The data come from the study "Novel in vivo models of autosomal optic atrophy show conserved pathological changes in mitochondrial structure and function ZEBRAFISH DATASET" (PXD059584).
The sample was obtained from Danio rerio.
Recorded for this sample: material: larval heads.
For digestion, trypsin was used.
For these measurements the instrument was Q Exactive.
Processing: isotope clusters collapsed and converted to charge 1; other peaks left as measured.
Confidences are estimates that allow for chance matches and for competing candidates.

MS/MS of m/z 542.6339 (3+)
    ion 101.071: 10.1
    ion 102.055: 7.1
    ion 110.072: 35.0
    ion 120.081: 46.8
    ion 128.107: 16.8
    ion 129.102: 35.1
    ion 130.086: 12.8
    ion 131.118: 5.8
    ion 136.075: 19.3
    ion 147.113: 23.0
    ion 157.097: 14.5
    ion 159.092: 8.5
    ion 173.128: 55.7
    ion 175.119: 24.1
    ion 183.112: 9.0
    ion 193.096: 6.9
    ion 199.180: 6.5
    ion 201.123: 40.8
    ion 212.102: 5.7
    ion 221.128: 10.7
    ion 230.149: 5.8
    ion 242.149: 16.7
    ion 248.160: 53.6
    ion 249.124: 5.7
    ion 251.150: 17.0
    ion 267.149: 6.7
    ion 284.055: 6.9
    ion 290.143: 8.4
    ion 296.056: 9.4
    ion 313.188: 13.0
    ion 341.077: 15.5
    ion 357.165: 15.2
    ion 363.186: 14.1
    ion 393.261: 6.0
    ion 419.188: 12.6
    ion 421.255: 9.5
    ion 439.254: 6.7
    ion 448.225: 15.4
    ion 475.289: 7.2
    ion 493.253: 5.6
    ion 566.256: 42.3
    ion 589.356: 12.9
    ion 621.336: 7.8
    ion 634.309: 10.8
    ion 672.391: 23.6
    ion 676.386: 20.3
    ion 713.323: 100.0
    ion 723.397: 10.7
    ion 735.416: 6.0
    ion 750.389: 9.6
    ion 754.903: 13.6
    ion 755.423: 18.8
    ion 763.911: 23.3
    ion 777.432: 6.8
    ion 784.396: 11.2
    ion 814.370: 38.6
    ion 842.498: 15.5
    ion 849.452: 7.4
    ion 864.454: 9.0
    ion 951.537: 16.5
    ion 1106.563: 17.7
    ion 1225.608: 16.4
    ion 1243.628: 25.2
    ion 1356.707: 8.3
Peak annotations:
147.113	y1
248.160	y2
363.186	y3
589.356	y5
676.386	y6
777.432	y7
1106.563	y10
1243.628	y11
1356.707	y12
763.911	y14(2+)
157.097	b2
735.416	b7
849.452	b8
130.086	y1-17
230.149	y2-18
1225.608	y11-18
754.903	y14-18(2+)
129.102	a2
421.255	int GLLH
101.071	immonium Q
110.072	immonium H
Proposed sequence: VGLLHSQNTSLIN[Deamidated]TK, probability 0.50 or VGLLHSQNTSLLN[Deamidated]TK, probability 0.50